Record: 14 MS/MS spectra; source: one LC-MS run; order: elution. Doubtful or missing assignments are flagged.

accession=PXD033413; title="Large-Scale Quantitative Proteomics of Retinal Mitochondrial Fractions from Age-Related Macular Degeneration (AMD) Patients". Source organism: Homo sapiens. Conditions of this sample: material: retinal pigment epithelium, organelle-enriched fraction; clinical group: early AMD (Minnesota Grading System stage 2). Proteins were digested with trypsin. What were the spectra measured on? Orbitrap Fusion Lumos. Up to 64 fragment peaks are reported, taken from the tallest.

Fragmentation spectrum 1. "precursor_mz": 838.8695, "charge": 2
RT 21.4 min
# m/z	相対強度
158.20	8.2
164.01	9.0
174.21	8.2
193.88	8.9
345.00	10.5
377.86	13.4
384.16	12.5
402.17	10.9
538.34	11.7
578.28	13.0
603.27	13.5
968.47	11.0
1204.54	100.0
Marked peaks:
y(6): 578.28
y(13): 1204.54
b(5): 402.17
b(5)-H2O: 384.16
Proposed sequence: AGGTDAPSANGEAGGESTK (prob. 0.60)

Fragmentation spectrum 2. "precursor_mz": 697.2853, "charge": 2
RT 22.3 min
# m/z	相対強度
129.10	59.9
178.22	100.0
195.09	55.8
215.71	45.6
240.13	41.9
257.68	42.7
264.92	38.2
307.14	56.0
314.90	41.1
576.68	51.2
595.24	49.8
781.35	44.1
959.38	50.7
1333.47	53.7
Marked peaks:
y(2): 307.14
y(4): 595.24
b(2): 195.09
b(8): 959.38
y(1)-H2O: 129.10
Proposed sequence: HGTEC[Carbamidomethyl]TLC[Carbamidomethyl]QC[Carbamidomethyl]K (prob. 0.90)
Molecular formula: C53H88N18O20S3
Intensity explained: 37%
Protein's organism: Homo sapiens

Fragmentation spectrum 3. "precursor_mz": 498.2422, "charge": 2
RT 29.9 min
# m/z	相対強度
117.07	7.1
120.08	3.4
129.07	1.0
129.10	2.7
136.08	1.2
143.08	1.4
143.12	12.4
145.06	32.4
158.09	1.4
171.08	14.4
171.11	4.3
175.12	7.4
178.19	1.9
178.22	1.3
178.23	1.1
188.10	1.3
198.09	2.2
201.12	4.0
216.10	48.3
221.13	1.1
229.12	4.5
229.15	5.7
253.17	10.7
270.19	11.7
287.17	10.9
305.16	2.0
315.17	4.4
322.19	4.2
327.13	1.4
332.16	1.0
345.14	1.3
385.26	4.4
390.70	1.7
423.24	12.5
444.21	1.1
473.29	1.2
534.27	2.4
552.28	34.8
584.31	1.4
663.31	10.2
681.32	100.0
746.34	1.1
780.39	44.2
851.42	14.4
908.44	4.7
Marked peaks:
y(1): 175.12
y(2): 322.19
y(3): 423.24
y(4): 552.28
y(5): 681.32
y(6): 780.39
y(6)++: 390.70
y(7): 851.42
y(8): 908.44
b(2): 145.06
b(3): 216.10
b(4): 315.17
b(5): 444.21
y(1)-NH3: 158.09
y(2)-NH3: 305.16
y(4)-H2O: 534.27
y(5)-H2O: 663.31
y(5)-H2O++: 332.16
b(3)-H2O: 198.09
a(2): 117.07
a(3): 188.10
a(4): 287.17
internal GA: 129.07
internal AV-CO: 143.12
internal AV: 171.11
internal VE-CO: 201.12
internal VE: 229.12
F immonium: 120.08
Proposed sequence: SGAVEETFR (prob. 0.99)
Molecular formula: C42H66N12O16
Intensity explained: 86%
Protein's organism: Homo sapiens

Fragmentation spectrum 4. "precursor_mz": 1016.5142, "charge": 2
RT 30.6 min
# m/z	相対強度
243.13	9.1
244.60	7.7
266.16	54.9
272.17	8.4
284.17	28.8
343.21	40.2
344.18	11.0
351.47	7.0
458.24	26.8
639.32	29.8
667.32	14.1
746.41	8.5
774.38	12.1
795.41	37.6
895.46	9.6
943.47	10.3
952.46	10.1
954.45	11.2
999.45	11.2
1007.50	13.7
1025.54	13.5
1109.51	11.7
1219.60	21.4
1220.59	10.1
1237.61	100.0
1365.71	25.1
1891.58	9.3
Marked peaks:
y(2): 284.17
y(9): 1025.54
y(11): 1237.61
y(12): 1365.71
y(15)++: 895.46
b(2): 243.13
b(3): 344.18
b(5): 667.32
b(6): 795.41
b(8): 1007.50
b(16)++: 943.47
y(2)-H2O: 266.16
y(11)-H2O: 1219.60
y(11)-NH3: 1220.59
Proposed sequence: IETWHKPDLGTQENVHK (prob. 0.90)
Molecular formula: C90H138N26O28
Intensity explained: 65%
Protein's organism: Homo sapiens

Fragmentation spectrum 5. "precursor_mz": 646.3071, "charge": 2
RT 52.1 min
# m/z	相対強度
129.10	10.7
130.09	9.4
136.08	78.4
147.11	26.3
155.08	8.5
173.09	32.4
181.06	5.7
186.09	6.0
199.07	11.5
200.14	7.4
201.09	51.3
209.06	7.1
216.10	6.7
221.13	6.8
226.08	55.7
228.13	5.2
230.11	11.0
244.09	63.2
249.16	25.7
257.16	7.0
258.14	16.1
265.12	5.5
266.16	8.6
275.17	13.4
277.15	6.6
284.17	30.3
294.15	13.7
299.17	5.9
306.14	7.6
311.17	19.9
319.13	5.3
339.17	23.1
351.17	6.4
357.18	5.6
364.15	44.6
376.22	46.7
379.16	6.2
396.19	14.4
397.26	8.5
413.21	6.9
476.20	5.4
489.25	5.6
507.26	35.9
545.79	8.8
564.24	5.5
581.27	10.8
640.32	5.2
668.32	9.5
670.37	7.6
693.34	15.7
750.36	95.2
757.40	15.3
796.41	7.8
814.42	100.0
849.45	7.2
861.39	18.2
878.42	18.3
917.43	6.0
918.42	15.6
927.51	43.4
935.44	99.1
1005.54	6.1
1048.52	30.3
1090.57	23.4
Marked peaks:
y(1): 147.11
y(2): 275.17
y(3): 376.22
y(4): 507.26
y(5): 693.34
y(6): 750.36
y(7): 878.42
y(8): 935.44
y(9): 1048.52
b(2): 244.09
b(3): 357.18
y(1)-H2O: 129.10
y(1)-NH3: 130.09
y(2)-H2O: 257.16
y(2)-NH3: 258.14
y(4)-H2O: 489.25
y(7)-NH3: 861.39
y(8)-H2O: 917.43
y(8)-NH3: 918.42
b(2)-H2O: 226.08
b(3)-H2O: 339.17
b(4)-H2O: 396.19
b(6)-H2O: 581.27
a(2): 216.10
internal GQ: 186.09
internal NL-CO: 200.14
internal NL: 228.13
internal TQ: 230.11
internal LGQ: 299.17
internal NLGQ: 413.21
internal GWMT: 476.20
Proposed sequence: ENLGQGWMTQK (prob. 0.99)
Molecular formula: C55H86N16O18S
Intensity explained: 53%
Protein's organism: Homo sapiens
Probable second peptide in the scan: AEYLGSC[Carbamidomethyl]LLHK (2+), giving b(2) 201.09, y(2) 284.17, b(3) 364.15, y(3) 397.26, y(5) 670.37, y(6) 757.40, y(7) 814.42, y(8) 927.51, y(9) 1090.57

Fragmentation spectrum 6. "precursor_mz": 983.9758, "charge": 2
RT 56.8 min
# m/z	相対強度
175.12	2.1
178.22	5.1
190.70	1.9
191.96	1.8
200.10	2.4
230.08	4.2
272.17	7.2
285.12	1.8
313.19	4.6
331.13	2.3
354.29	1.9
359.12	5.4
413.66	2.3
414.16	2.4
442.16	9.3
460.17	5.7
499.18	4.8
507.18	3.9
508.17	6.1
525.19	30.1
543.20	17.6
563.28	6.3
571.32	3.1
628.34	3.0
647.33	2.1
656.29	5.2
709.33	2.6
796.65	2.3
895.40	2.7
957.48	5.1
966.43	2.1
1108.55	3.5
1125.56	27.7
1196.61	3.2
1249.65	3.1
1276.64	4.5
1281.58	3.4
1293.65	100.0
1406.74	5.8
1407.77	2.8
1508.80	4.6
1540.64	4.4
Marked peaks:
y(1): 175.12
y(2): 272.17
y(5): 571.32
y(6): 628.34
y(9): 957.48
y(11): 1125.56
y(11)++: 563.28
y(12): 1196.61
y(13): 1293.65
y(13)++: 647.33
y(14): 1406.74
b(3): 359.12
b(4): 460.17
y(11)-NH3: 1108.55
y(13)-NH3: 1276.64
b(4)-H2O: 442.16
b(5)-H2O: 543.20
b(6)-H2O: 656.29
a(3): 331.13
internal DN: 230.08
Proposed sequence: [Acetyl]-SDNTTLPAPASNQGPTTPR (prob. 0.99)
Molecular formula: C81H131N25O32
Intensity explained: 70%
Protein's organism: Homo sapiens

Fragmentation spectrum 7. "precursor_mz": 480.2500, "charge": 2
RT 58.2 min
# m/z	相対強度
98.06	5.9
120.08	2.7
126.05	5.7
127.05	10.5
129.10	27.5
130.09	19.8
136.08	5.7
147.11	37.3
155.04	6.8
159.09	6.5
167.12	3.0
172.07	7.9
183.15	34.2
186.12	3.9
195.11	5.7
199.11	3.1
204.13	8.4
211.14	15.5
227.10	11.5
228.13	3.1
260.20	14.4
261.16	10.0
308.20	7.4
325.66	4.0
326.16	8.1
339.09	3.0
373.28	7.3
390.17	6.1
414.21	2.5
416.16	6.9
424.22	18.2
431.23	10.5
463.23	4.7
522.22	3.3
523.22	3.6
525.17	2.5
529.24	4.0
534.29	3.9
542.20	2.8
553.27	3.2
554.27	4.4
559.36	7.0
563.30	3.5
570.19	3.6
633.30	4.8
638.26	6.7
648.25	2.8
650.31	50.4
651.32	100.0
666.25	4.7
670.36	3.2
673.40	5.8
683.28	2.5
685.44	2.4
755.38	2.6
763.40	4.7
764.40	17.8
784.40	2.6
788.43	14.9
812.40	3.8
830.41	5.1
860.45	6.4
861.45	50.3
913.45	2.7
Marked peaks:
y(1): 147.11
y(2): 260.20
y(3): 373.28
y(4): 559.36
y(5): 673.40
y(6): 788.43
b(2): 172.07
y(1)-H2O: 129.10
y(1)-NH3: 130.09
b(2)-NH3: 155.04
b(5)-NH3: 570.19
b(6)-NH3: 683.28
internal NWL: 414.21
internal DNW: 416.16
internal DNWL: 529.24
W immonium: 159.09
Proposed sequence: GNDNWLIK (prob. 0.99)
Molecular formula: C43H66N12O13
Intensity explained: 26%
Protein's organism: Homo sapiens

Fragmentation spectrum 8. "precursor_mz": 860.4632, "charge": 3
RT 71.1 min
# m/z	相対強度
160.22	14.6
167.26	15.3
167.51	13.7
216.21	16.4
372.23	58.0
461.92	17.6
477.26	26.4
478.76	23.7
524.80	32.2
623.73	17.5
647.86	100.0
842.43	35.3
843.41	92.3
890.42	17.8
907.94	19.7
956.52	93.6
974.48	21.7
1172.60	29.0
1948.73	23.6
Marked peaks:
y(9): 956.52
y(9)++: 478.76
y(11): 1172.60
b(9)++: 477.26
b(12)++: 647.86
y(8)-NH3: 842.43
b(10)-H2O++: 524.80
Proposed sequence: VASSRLHTTLLDITDPQSVQQAAK (prob. 0.60)

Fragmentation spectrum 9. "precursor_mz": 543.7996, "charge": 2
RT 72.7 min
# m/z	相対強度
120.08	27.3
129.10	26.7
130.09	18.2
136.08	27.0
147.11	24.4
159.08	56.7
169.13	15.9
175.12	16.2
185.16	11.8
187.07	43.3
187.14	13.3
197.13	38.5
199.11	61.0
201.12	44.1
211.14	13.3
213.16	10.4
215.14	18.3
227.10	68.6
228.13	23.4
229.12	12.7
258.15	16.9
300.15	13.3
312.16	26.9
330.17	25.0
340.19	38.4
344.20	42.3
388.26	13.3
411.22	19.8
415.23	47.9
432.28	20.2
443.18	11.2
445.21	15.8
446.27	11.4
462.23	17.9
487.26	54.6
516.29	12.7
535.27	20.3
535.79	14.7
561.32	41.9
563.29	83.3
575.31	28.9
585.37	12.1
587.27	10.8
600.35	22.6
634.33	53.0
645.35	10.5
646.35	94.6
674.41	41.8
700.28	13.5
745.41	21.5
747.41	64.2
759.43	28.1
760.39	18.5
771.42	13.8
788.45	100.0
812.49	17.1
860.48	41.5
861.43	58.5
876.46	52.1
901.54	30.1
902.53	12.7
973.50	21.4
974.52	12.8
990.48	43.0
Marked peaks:
y(1): 175.12
y(5): 563.29
y(6): 634.33
y(7): 747.41
y(8): 876.46
y(9)++: 487.26
b(2): 211.14
b(3): 340.19
internal PELA: 411.22
F immonium: 120.08
Proposed sequence: LPELAPSGFR (prob. 0.99)
Molecular formula: C50H79N13O14
Intensity explained: 22%
Protein's organism: Homo sapiens
Probable second peptide in the scan: DALNIETAIK (2+), giving y(1) 147.11, b(2) 187.07, y(4) 432.28, y(5) 561.32, y(6) 674.41, y(7) 788.45, y(8) 901.54

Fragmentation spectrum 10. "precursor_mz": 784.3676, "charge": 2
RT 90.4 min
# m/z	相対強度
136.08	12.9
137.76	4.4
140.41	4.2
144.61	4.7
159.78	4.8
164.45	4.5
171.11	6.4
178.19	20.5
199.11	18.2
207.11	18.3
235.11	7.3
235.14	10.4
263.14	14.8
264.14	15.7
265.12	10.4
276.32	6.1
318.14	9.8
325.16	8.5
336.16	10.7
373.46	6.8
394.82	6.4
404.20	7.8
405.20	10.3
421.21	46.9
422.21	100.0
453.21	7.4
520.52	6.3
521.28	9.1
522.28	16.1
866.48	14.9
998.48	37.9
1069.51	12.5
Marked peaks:
y(4): 522.28
y(8): 998.48
y(9): 1069.51
b(2): 235.11
b(3): 336.16
b(3)-H2O: 318.14
a(2): 207.11
Y immonium: 136.08
Proposed sequence: AYTYAPSYEDFIK (prob. 0.90)
Molecular formula: C75H102N14O23
Intensity explained: 26%
Protein's organism: Homo sapiens

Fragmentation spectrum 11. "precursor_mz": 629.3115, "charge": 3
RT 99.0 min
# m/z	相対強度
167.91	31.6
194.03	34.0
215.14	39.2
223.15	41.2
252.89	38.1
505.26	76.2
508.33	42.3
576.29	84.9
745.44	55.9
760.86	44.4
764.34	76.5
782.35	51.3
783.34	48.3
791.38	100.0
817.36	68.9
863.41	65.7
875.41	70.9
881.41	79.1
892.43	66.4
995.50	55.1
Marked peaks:
y(4): 505.26
y(5): 576.29
y(7): 791.38
y(8): 892.43
b(6): 782.35
b(7): 881.41
y(8)-NH3: 875.41
b(6)-H2O: 764.34
b(7)-H2O: 863.41
a(2): 223.15
Proposed sequence: HIEWESVLTNTAGC[Carbamidomethyl]LR (prob. 0.90)
Molecular formula: C81H128N24O26S
Intensity explained: 61%
Protein's organism: Homo sapiens

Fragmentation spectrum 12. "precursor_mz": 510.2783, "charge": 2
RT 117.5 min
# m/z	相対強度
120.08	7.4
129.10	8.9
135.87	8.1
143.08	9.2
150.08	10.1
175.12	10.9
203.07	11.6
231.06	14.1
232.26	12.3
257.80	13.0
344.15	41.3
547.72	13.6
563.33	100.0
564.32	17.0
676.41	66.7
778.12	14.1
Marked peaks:
y(1): 175.12
y(5): 563.33
y(6): 676.41
b(2): 231.06
b(3): 344.15
a(2): 203.07
F immonium: 120.08
Proposed sequence: DDLLGFALR (prob. 0.99)
Molecular formula: C46H74N12O14
Intensity explained: 70%
Protein's organism: Homo sapiens

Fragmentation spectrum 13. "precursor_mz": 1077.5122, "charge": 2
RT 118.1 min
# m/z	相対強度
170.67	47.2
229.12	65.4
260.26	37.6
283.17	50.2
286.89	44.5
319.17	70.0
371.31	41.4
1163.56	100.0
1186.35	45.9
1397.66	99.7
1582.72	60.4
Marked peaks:
y(3): 319.17
y(11): 1163.56
y(13): 1397.66
y(15): 1582.72
b(2): 229.12
Proposed sequence: DLLTEGQSFSSLDEEALGSR (prob. 0.90)
Molecular formula: C90H144N24O37
Intensity explained: 60%
Protein's organism: Homo sapiens

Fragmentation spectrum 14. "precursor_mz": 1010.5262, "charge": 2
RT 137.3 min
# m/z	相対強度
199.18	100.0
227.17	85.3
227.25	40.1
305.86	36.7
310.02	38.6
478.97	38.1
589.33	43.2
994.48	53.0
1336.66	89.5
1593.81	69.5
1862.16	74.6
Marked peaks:
y(5): 589.33
y(8): 994.48
y(11): 1336.66
y(14): 1593.81
b(2): 227.17
a(2): 199.18
Proposed sequence: LIAEGTVTLQEFEEEIAK (prob. 0.90)
Molecular formula: C90H146N20O32
Intensity explained: 66%
Protein's organism: Homo sapiens